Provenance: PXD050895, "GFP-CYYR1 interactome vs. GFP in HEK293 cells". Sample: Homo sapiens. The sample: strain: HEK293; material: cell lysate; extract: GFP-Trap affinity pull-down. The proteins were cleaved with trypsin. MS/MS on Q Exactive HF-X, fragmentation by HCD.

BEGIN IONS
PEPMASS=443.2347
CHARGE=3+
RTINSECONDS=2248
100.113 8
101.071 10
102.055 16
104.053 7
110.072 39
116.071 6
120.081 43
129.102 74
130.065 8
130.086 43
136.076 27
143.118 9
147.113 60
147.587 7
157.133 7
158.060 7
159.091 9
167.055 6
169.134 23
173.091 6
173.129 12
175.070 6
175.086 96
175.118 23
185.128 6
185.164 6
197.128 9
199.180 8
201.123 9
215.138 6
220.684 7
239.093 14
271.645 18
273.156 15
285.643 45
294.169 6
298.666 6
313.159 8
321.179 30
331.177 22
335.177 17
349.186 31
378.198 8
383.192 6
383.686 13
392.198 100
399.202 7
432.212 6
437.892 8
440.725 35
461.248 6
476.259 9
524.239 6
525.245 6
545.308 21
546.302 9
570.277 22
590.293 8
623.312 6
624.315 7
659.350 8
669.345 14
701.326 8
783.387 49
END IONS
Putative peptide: SGISPNLNVVDGR
Match confidence: speculative, 25%
Next best: something unlisted - fair, 75%
Peak labels: y1 175.118, y5 545.308, y5(2+) 273.156, y6 659.350, b7 669.345, b8 783.387, y7-NH3(2+) 378.198